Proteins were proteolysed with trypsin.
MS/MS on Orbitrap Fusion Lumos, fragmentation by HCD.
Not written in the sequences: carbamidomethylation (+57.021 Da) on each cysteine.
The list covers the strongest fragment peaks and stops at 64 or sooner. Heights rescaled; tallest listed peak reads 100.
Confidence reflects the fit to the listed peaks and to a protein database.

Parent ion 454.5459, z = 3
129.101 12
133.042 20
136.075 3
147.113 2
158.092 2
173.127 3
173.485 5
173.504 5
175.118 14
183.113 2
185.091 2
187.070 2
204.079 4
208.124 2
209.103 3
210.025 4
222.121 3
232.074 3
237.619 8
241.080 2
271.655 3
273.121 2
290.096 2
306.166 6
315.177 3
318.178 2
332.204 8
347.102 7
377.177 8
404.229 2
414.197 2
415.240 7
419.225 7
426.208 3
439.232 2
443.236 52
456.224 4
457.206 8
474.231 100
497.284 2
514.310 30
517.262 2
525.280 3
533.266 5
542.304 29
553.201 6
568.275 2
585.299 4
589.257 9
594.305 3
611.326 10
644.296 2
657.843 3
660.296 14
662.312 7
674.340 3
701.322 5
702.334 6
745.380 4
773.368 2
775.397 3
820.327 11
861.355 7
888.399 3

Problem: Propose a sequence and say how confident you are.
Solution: RGTQVCADPSDR, almost certain

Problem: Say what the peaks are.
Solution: 474.231 is y4, 443.236 is b4, 514.310 is a5, 542.304 is b5, 133.042 is C(cam) immonium, 175.118 is y1, 660.296 is y6, 820.327 is y7, 589.257 is y5, 377.177 is y3, 237.619 is y4^2+, 457.206 is y4-NH3, 347.102 is internal-CAD, 415.240 is a4, 702.334 is b6, 456.224 is y4-H2O, 745.380 is a7, 204.079 is internal-CA-CO, 888.399 is b8, 525.280 is b5-NH3, 222.121 is b4^2+, 315.177 is b3, 426.208 is b4-NH3, 674.340 is a6, 271.655 is b5^2+, 232.074 is internal-CA, 773.368 is b7, 187.070 is internal-AD, 185.091 is internal-PS, 273.121 is y2-NH3, 158.092 is b3^2+
Further peaks fit a co-eluting peptide: KAQQELEEQTR [z=3] - 533.266 is y4, 585.299 is b5, 662.312 is y5, 775.397 is y6